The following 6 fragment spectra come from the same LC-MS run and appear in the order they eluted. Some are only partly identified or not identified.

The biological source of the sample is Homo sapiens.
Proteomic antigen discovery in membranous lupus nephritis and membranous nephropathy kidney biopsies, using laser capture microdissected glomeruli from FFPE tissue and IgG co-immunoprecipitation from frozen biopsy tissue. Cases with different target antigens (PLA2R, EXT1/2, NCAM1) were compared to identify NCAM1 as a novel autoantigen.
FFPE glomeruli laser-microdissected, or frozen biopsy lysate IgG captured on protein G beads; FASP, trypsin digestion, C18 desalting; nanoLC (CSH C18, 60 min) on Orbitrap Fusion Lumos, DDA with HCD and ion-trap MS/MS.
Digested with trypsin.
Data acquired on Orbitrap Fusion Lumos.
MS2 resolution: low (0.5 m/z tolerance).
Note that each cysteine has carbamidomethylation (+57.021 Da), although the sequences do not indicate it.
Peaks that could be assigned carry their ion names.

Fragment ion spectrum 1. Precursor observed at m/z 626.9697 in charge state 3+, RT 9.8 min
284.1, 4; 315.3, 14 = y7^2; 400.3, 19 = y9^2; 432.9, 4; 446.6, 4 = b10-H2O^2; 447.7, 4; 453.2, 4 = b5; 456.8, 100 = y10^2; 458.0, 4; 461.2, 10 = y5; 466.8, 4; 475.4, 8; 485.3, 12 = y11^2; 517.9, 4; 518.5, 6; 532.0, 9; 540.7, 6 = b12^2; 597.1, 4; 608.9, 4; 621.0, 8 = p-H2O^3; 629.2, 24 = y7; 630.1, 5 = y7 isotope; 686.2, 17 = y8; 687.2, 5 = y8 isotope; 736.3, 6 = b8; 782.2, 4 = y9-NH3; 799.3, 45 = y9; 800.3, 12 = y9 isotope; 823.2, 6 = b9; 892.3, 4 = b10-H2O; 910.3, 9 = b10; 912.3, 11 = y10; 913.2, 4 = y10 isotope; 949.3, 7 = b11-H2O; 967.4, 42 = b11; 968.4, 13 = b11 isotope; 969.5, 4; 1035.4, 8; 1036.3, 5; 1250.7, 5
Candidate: KGPP[Oxidation]GP[Oxidation]P[Oxidation]GSSGP[Oxidation]P[Oxidation]GPAGATGR
Confidence in the match: 55%
Other possibilities: KGP[Oxidation]P[Oxidation]GPP[Oxidation]GSSGP[Oxidation]P[Oxidation]GPAGATGR (prob. 15%)
Same sequence; the site is what is uncertain.
Neutral mass: 1877.887 Da

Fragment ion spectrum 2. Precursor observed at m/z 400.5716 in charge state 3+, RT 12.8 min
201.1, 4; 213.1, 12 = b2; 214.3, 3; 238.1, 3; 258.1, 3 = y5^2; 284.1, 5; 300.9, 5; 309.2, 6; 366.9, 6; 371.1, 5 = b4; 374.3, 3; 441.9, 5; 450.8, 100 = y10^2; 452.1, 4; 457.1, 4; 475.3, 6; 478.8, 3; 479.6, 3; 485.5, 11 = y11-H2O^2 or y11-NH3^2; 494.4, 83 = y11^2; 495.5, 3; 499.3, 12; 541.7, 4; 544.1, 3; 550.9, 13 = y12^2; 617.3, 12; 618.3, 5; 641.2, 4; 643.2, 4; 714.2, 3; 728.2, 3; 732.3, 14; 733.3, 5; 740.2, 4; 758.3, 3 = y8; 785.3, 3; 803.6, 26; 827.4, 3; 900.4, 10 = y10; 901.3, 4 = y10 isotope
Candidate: VLSAAATAAPSLK
Confidence in the match: 95%
Other possibilities: none
Formula: C53H94N14O17
Calculated monoisotopic mass: 1198.6921 Da
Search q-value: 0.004
Organism: Homo sapiens
Neutral mass: 1198.693 Da
Residues whose order the peaks leave open: A6-A8, A9-K13

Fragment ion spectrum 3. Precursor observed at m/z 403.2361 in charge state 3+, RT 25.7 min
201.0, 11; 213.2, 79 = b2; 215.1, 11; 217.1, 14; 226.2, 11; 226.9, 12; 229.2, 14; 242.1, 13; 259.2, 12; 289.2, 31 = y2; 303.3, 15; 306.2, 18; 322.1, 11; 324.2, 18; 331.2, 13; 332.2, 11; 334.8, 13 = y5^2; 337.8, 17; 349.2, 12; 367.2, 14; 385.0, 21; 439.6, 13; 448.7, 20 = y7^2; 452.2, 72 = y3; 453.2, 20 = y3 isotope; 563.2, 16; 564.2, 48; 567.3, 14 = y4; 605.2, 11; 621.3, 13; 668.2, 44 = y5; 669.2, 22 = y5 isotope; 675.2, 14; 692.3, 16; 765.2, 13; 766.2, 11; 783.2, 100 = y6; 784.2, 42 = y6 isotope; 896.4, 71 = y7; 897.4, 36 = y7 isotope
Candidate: VLVLDTDYK[Methyl]K
Confidence in the match: 80%
Other possibilities: VLVLDTDYKK[Methyl] (prob. 5%)
Same sequence; the site is what is uncertain.
Organism: Bos taurus
Neutral mass: 1206.686 Da

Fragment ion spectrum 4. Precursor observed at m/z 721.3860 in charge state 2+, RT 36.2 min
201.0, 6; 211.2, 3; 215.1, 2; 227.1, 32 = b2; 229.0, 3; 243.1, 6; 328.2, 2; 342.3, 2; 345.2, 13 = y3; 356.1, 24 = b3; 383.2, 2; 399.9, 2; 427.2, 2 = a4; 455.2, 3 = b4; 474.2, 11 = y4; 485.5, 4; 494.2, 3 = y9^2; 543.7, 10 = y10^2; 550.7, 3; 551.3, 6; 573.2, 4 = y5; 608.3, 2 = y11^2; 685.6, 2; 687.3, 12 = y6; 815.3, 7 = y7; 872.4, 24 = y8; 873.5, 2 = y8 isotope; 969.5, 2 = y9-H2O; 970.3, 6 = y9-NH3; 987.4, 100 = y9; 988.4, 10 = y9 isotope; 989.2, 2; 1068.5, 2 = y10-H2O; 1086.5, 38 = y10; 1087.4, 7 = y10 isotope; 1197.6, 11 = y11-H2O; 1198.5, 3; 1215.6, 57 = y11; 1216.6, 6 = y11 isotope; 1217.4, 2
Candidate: LIEVN[Deamidated]GQNVEGLR
Confidence in the match: 40%
Other possibilities: none
Neutral mass: 1440.757 Da

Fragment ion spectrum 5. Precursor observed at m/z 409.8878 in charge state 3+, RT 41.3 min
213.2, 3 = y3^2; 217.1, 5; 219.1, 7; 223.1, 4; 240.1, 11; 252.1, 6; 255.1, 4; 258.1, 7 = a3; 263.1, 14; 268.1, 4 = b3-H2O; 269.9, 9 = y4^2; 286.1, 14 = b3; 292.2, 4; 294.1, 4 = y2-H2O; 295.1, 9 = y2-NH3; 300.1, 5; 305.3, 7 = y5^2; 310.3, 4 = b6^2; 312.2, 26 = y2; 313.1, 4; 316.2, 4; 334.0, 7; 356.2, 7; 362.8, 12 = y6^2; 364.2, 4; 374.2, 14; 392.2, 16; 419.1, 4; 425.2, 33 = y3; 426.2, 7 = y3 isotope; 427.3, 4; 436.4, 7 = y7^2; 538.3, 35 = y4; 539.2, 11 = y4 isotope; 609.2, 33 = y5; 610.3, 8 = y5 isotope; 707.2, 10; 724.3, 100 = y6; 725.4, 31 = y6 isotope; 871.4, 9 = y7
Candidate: DGLAFN[Deamidated]ALIHR
Confidence in the match: 90%
Other possibilities: none
Formula: C55H86N16O16
Calculated monoisotopic mass: 1226.6408 Da
Neutral mass: 1226.642 Da
Residues whose order the peaks leave open: D1-L3, H10-R11

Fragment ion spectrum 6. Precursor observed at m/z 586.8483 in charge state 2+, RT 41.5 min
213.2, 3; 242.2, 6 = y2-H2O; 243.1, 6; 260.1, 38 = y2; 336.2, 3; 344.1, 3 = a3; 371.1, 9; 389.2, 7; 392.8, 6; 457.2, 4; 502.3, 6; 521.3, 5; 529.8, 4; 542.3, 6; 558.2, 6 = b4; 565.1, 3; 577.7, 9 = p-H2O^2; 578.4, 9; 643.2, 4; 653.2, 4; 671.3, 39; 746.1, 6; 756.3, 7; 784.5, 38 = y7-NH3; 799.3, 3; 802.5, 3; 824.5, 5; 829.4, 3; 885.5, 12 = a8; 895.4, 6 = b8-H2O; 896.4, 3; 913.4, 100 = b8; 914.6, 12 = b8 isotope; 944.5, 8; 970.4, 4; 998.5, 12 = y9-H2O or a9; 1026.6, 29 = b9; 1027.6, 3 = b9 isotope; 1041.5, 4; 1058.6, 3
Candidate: RSQWGKGIIK
Confidence in the match: 20%
Other possibilities: GSVDKALELLK (prob. 10%)
The fragments do not clearly separate these candidates.
Neutral mass: 1171.682 Da